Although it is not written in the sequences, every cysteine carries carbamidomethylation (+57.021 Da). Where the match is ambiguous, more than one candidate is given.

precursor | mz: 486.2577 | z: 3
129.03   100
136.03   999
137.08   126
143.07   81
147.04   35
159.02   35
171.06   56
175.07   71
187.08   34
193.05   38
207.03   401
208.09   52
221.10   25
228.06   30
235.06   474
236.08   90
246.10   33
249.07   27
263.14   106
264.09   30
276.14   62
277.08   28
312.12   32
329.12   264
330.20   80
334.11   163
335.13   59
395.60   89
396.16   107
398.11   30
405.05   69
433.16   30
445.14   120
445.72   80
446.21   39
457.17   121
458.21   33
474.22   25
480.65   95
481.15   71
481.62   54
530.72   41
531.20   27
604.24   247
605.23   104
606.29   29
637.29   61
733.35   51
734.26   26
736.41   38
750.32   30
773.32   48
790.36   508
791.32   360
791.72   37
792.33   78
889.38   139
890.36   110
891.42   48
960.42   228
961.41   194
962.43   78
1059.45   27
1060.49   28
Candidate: YAYVAVGEFKPGR
Estimated confidence: 99%
Precursor mass error: +0.2 ppm | Protein: Antibiotic biosynthesis monooxygenase (Tery_4935, Q10V74) | Position in protein: 8-20 | Protein's organism: Trichodesmium erythraeum | Measured neutral mass: 1455.751 Da | Residues whose order the peaks leave open: Y1-A2, P11-G12
Peaks accounted for: y1 = 175.07, y3 = 329.12, y4 = 457.17, y5 = 604.24, y6 = 733.35, y7 = 790.36, y7++ = 396.16, y8 = 889.38, y8++ = 445.14, y9 = 960.42, y9++ = 480.65, y10 = 1059.45, b2 = 235.06, b3 = 398.11, b6++ = 334.11, y3-NH3 = 312.12, y7-NH3 = 773.32, a2 = 207.03, immonium Y = 136.03, y4 isotope = 458.21, y5 isotope = 605.23, y6 isotope = 734.26

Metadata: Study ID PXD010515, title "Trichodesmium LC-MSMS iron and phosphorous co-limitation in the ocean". This one is from Trichodesmium erythraeum IMS101. Recorded for this sample: strain: IMS101. Proteins were subjected to digestion with trypsin. Source instrument: Orbitrap Fusion. Expect fragment mass errors of up to 0.5 m/z.